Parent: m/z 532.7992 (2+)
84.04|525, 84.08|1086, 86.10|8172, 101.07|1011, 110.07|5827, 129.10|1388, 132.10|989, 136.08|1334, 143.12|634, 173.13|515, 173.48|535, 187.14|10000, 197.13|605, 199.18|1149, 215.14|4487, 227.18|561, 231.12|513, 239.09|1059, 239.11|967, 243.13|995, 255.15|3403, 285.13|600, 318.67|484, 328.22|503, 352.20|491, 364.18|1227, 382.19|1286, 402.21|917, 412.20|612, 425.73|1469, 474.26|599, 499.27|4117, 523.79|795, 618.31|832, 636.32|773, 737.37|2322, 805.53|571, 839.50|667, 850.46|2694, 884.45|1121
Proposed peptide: TLITHPFHV - 0.99
Mods: none; Elemental formula: C51H77N13O12; Precursor error: +2.2 ppm; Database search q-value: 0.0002; Protein match: Mitochondrial carrier homolog 2 (MTCH2, Q9Y6C9); Stretches of unproven order: T1-L2
Marked peaks: 255.15 is y2; 402.21 is y3; 499.27 is y4; 636.32 is y5; 318.67 is y5++; 737.37 is y6; 850.46 is y7; 425.73 is y7++; 215.14 is b2; 328.22 is b3; 474.26 is b8++; 197.13 is b2-H2O; 187.14 is a2; 523.79 is precursor-H2O++; 199.18 is internal LI-CO; 227.18 is internal LI; 239.11 is internal TH; 285.13 is internal FH; 352.20 is internal ITH; 382.19 is internal HPF; 86.10 is imm. L/I; 110.07 is imm. H

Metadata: Sample: Homo sapiens. Peptides analyzed as is, no protease digest. The instrument in this experiment was Orbitrap Fusion; ions were fragmented by HCD.